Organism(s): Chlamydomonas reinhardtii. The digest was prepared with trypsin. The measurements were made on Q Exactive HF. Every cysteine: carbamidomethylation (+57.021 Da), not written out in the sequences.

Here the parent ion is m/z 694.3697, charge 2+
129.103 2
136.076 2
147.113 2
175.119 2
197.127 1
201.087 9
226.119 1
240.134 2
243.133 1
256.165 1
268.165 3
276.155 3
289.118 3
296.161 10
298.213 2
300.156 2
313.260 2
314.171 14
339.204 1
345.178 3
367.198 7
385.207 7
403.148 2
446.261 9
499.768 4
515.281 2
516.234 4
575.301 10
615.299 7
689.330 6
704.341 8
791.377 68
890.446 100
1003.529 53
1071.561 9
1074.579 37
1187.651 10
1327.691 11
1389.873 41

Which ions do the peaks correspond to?
147.113 = y1+ +K, 276.155 = y2+ +E, 446.261 = y4+ +GL, 575.301 = y5+ +E, 704.341 = y6+ +E, 791.377 = y7+ +S, 890.446 = y8+ +V, 1003.529 = y9+ +I, 1187.651 = y11+ +LA, 201.087 = b2+ +EA, 314.171 = b3+ +L, 385.207 = b4+ +A, 129.103 = y1-H2O+, 296.161 = b3-H2O+, 367.198 = b4-H2O+, 243.133 = internal-LE, 256.165 = internal-ALA, 298.213 = internal-LAI, 300.156 = internal-EGL, 403.148 = internal-SEEG

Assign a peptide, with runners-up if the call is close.
  EALAIVSEEGLEK | 0.99

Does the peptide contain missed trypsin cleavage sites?
None present.

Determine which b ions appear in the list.
b2, b3 and b4.

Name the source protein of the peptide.
alanine--glyoxylate transaminase (CHLRE_06g294650v5, A8JFJ2), residues 306 to 318.

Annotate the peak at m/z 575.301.
The ion y5+ accounts for m/z 575.301: the last 5 residues (EGLEK), charge 1+.